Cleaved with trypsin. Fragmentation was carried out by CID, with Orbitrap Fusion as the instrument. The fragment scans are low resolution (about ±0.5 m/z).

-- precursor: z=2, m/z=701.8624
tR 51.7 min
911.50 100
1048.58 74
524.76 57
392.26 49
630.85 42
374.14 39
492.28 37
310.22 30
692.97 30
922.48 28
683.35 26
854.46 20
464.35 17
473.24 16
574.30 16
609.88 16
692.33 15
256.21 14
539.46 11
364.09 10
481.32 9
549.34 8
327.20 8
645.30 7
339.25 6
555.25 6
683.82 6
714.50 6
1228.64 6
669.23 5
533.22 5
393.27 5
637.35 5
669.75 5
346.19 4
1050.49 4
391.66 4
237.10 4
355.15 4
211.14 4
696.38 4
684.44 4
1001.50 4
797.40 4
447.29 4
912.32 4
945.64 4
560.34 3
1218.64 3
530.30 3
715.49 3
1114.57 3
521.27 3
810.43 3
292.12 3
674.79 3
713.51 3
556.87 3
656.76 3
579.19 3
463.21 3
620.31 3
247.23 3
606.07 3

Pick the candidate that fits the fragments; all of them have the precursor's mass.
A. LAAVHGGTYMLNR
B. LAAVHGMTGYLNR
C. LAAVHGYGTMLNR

Option A: LAAVHGGTYMLNR. Looking at matched b and y ions, we get 19 for A, 16 for B and 17 for C.

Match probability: 99%
Explained peaks:
mz,ion
911.50,y8
1048.58,y9
524.76,y9++
492.28,b5
692.97,p-H2O++
854.46,y7
464.35,a5
574.30,y10++
609.88,y11++
256.21,b3
549.34,b6
327.20,a4
1228.64,b12
533.22,y4
355.15,b4
696.38,y5
1001.50,b10
797.40,y6
912.32,y8 iso1
1218.64,y11
1114.57,b11